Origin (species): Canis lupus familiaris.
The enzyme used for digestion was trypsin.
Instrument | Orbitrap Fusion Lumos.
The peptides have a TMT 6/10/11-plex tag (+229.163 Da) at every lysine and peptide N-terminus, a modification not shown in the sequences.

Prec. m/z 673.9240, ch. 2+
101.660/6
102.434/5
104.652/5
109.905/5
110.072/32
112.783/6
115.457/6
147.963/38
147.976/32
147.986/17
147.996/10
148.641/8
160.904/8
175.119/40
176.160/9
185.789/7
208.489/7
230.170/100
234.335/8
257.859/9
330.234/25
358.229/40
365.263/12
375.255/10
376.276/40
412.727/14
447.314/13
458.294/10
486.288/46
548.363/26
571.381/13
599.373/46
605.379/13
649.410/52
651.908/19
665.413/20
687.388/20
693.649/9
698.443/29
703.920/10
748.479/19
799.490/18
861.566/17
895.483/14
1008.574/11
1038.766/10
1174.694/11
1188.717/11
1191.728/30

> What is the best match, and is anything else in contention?
QQLVTTAK - 99%

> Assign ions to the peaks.
230.170: whole tag; 649.410: y4; 486.288: b2; 599.373: b3; 376.276: y1; 358.229: b1; 698.443: b4; 548.363: y3; 330.234: a1; 665.413: precursor-NH3++; 748.479: y5; 799.490: b5; 861.566: y6; 571.381: a3; 447.314: y2; 458.294: a2

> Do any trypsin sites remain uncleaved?
Zero.

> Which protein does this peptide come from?
Probable helicase with zinc finger domain (HELZ, A0A8C0P981), residues 397 to 404.

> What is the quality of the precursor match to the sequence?
The deviation from the calculated m/z of 673.9240 is 0.0 ppm.

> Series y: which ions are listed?
y1, y2, y3, y4, y5 and y6.